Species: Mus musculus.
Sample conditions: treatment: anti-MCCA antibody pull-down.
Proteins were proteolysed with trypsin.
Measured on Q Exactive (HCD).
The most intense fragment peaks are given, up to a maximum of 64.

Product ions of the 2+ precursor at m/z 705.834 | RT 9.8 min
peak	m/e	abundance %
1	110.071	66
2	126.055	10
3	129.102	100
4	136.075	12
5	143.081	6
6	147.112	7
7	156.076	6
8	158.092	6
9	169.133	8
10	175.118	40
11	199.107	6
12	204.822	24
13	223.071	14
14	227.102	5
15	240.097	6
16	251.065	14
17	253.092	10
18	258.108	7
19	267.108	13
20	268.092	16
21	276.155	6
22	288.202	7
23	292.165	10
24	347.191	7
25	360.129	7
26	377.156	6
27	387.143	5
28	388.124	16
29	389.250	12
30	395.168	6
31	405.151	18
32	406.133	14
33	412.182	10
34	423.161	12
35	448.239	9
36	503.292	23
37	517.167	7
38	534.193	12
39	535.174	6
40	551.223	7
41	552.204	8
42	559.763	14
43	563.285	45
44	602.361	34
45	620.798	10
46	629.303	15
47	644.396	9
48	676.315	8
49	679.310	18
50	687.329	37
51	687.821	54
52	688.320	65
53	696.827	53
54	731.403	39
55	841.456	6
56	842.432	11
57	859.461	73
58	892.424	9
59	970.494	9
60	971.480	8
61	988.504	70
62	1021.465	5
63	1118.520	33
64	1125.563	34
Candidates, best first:
#1 [Acetyl]-QNHEEEVNTLR: strong, 85%
Molecular formula: C57H91N19O23
Calculated mass: 1409.6535 Da
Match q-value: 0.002
Protein match: Keratin, type I cuticular Ha3-II (Krt33b, Q61897)
Location: 192-202
Observed mass: 1409.653 Da
Ion assignments:
110.07,immonium H
143.08,a1
158.09,y1-NH3
175.12,y1
267.11,b2-H2O
268.09,b2-NH3
288.20,y2
389.25,y3
503.29,y4
534.19,b4-NH3
551.22,b4
602.36,y5
620.80,y10^2+
696.83,precursor-H2O^2+
731.40,y6
842.43,y7-H2O
971.48,y8-H2O